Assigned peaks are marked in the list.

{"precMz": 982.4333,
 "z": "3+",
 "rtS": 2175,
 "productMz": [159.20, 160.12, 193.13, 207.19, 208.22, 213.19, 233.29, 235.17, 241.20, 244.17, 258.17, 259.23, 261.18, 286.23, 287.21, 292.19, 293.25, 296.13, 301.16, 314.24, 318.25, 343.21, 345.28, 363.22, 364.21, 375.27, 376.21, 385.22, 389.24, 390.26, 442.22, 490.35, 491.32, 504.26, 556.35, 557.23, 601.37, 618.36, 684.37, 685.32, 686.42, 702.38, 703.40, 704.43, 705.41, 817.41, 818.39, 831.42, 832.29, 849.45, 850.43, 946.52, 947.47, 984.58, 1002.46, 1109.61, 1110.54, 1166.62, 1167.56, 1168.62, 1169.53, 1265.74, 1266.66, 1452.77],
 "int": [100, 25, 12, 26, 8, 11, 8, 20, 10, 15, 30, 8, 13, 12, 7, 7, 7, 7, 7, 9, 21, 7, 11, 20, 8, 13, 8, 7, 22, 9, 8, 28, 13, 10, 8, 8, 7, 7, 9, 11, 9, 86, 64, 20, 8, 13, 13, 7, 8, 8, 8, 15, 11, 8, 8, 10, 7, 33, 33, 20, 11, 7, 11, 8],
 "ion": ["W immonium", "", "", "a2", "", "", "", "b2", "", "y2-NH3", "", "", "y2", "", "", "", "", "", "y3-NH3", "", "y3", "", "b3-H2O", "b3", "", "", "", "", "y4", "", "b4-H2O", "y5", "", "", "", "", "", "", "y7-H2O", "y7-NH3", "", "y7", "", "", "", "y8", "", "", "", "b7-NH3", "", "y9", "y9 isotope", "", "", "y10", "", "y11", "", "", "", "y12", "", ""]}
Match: AYQPYNENTGADGIWVGYEDPDTAGNK - 90%
Elemental formula: C129H181N33O47
Calculated monoisotopic mass: 2944.2788 Da
Precursor mass error: -0.2 ppm
Share of listed intensity explained: 49%
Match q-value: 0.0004
Taxon: Apis mellifera
Observed mass: 2944.278 Da
Peptide ends: one end was not made by the enzyme

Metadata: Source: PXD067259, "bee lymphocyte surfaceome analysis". Organism of origin: Apis mellifera. Sample conditions: material: hemocytes; extract: cell-surface tryptic shaving peptides. Enzyme used for proteolysis: trypsin. Instrument = Orbitrap Exploris 240; fragmentation = HCD. Expect fragment mass errors of up to 0.5 m/z.